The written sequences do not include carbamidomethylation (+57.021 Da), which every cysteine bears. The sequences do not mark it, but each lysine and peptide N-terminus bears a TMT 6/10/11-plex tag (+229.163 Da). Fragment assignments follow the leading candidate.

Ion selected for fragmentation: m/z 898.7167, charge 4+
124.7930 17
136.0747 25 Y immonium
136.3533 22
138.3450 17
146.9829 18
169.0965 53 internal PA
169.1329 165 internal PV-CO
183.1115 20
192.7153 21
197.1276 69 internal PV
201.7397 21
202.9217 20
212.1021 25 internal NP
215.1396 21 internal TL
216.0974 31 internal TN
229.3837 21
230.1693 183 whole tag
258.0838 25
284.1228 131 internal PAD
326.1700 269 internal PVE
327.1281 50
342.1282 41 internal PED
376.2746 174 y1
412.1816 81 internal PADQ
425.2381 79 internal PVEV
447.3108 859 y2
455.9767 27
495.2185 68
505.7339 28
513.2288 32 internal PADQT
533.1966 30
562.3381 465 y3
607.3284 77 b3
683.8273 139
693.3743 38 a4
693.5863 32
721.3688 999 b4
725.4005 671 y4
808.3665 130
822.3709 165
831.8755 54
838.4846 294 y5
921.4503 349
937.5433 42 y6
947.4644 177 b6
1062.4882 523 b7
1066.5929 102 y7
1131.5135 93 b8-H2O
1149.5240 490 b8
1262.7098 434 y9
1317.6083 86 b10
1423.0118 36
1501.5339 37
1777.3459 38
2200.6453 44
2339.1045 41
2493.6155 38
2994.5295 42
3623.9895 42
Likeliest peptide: FETNPEDSPADQTLIVQSQPVEVIYDAK
Posterior probability: 0.99
Mods: only the fixed ones
Calculated monoisotopic mass: 3590.8398 Da
Precursor error: -0.6 ppm
Bond coverage: 14 of 27
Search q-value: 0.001
Order taken from the database: F1-T3, P5-E6, P9-A10, D11-Q19, P20-V21

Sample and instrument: Sampled organism(s): Homo sapiens. Sample conditions: strain: hiPSC-derived retinal pigment epithelium (from IMR-90 fibroblast iPSCs); material: cells. The sample was digested using trypsin. Instrument for these spectra: Q Exactive. Note that fragments of known charge are reported as if singly charged.